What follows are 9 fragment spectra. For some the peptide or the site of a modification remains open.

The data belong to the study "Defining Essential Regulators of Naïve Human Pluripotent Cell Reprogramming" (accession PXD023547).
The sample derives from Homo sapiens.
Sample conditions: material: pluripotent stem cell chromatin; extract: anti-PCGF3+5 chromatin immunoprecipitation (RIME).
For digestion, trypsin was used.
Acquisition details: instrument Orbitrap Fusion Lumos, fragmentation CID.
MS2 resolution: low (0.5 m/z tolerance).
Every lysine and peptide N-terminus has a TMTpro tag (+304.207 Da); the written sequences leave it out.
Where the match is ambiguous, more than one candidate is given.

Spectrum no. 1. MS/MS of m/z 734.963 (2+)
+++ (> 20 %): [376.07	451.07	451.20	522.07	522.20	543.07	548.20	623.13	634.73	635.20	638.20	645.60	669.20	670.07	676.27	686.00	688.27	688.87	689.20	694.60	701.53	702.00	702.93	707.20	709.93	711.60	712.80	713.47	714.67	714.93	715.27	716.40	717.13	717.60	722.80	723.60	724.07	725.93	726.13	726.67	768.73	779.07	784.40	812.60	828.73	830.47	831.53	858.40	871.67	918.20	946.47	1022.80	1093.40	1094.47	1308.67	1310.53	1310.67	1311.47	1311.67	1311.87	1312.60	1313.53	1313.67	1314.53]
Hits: no reliable match
Measured neutral mass: 1467.911 Da

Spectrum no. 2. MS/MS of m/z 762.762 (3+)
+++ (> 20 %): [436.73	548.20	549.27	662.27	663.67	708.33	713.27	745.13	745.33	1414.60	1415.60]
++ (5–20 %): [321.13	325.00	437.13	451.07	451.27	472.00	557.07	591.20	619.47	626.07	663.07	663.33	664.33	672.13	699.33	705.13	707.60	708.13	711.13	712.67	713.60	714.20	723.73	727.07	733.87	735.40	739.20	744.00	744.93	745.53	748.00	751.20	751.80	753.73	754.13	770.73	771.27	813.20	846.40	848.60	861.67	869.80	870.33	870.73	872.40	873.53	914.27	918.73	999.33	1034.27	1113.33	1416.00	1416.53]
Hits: unassigned
Measured neutral mass: 2285.264 Da

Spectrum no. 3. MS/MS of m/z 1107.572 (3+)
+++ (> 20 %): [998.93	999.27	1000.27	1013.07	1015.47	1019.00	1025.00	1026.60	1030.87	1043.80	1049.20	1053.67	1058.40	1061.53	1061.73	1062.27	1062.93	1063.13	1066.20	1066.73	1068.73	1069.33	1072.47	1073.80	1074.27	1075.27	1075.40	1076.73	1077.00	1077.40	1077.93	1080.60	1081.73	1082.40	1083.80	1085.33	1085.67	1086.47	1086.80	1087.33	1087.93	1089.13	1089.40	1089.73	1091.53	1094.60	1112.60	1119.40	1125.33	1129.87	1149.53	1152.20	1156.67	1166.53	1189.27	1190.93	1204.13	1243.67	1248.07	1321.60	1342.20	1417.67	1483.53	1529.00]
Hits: not identified
Measured neutral mass: 3319.694 Da

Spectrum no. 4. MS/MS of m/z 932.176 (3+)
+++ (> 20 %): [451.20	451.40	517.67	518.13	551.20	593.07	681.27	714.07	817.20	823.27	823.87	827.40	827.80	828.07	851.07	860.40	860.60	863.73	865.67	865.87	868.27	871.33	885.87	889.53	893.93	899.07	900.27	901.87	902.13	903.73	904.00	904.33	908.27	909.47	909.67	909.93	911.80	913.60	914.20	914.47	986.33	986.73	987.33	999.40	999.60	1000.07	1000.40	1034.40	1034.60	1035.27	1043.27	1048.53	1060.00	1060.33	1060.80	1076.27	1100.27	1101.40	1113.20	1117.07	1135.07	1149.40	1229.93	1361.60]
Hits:
1. NLDVGANIFIGNLDPEIDEK - more likely than not, 65%
Measured neutral mass: 2793.506 Da
Labelled peaks:
451.20,y1
1034.40,y6
1149.40,y7
904.33,y13^2
681.27,b10^2
823.87,b13^2

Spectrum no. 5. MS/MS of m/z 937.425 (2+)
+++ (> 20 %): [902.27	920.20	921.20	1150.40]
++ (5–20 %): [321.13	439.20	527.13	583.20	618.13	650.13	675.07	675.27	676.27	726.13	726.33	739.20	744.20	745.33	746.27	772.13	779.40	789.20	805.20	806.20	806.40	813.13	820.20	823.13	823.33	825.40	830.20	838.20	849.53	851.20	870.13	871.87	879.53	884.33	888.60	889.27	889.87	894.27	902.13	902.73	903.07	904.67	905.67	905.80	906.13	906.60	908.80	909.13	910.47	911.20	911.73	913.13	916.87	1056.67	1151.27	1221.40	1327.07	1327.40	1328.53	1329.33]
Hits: not identified
Measured neutral mass: 1872.835 Da

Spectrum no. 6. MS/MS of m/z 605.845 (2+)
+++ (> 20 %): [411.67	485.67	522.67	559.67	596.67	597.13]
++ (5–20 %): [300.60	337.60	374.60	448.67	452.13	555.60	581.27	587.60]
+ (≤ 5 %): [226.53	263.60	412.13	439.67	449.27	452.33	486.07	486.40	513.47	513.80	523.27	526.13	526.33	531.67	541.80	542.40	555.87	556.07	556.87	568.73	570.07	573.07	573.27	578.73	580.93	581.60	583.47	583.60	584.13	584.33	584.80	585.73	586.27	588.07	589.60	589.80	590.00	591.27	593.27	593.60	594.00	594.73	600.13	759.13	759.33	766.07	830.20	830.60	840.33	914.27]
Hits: unknown
Measured neutral mass: 1209.675 Da

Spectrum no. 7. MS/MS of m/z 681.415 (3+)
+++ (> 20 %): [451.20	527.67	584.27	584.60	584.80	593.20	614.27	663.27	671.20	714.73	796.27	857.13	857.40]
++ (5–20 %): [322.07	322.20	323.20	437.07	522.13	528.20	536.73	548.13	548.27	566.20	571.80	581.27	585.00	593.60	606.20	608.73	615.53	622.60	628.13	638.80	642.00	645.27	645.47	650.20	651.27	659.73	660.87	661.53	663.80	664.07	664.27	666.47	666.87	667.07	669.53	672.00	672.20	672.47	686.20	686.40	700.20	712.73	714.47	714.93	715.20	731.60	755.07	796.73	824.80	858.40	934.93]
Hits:
1. AAALVLQTIWGYK - about even, 55%
Measured neutral mass: 2041.223 Da
Labelled peaks:
451.20,y1
614.27,y2
671.20,y3
857.40,y4
593.20,b9^2
686.40,b10^2
714.73,b11^2
796.27,b12^2
824.80,y12-H2O^2
584.27,b9-H2O^2
536.73,b8^2 or y6^2
858.40,y4 isotope

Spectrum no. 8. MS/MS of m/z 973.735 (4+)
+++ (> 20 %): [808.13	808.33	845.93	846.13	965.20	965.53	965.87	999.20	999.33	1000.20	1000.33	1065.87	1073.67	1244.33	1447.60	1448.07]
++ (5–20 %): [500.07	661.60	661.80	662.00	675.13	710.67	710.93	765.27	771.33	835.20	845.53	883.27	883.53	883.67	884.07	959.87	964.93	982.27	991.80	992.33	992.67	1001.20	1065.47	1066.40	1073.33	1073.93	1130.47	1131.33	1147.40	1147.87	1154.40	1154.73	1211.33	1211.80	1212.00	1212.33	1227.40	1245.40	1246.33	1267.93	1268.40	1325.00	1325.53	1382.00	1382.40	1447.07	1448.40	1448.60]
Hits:
1. ADNNFNKEQQNAFYEILNMPNLNEEQR - highly likely, 90%
PTMs: only the fixed ones
Calculated mass: 3890.9143 Da
Matched intensity: 22%
Backbone bonds with an ion: 9 of 26
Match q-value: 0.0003
Protein match: Immunoglobulin G-binding protein A (spa, P38507)
Measured neutral mass: 3890.911 Da
Labelled peaks:
675.13,y5
999.20,y8
1130.47,y9
1244.33,y10
835.20,b9^2
1065.87,b13^2
1147.40,b14^2
1211.80,b15^2
1267.93,b16^2
1325.00,b17^2
1447.07,b19^2
1227.40,y10-NH3
771.33,b8^2 or y6-NH3
1131.33,y9 isotope
1245.40,y10 isotope

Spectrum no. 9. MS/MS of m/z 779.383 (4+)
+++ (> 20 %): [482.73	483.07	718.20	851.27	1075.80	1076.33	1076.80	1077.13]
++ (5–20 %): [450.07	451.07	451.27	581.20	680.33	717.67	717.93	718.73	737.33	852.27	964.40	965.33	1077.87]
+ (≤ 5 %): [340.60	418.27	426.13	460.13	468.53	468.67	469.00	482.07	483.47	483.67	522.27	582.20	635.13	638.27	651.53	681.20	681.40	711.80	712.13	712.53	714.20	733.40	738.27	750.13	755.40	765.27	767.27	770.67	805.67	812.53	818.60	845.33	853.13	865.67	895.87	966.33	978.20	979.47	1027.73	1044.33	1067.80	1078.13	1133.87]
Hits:
1. LYVGNIPFGITEEAMMDFFNAQM[Oxidation]R - highly likely, 85%
PTMs: oxidation on M23
Calculated mass: 3113.4985 Da
Matched intensity: 42%
Backbone bonds with an ion: 9 of 23
Protein match: Splicing factor U2AF 65 kDa subunit (U2AF2, P26368)
Measured neutral mass: 3113.503 Da
Labelled peaks:
450.07,y3
635.13,y5
1044.33,y8
1076.33,y18^2
418.27,b1
581.20,b2
680.33,b3
737.33,b4
851.27,b5
964.40,b6
482.73,b6^2
582.20,b2 isotope
681.20,b3 isotope
738.27,b4 isotope
852.27,b5 isotope
965.33,b6 isotope